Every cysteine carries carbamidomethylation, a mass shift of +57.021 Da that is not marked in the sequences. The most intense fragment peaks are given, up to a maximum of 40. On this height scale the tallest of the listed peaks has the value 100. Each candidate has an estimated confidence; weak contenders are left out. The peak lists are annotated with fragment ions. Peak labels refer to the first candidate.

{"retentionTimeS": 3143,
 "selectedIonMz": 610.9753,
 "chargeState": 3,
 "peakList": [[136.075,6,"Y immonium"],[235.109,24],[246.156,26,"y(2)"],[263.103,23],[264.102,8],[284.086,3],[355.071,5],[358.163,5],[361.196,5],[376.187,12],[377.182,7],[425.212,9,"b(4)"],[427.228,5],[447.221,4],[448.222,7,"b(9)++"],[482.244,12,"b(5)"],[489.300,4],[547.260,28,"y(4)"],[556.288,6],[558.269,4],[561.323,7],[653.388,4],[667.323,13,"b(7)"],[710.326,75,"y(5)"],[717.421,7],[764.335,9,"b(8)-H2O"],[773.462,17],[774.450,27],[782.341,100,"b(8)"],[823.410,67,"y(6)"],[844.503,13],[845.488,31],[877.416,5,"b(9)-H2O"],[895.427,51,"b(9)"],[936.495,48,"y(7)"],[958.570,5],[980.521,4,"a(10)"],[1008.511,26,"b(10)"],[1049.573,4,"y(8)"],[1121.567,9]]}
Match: HSSLGGQDIILYWDAR [confident]
Monoisotopic mass: 1829.9060 Da
Bond coverage: 9 of 15
Observed mass: 1829.904 Da
Residues whose order the peaks leave open: H1-L4, G6-Q7, W13-D14, A15-R16

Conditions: Digestion of the proteins employed trypsin.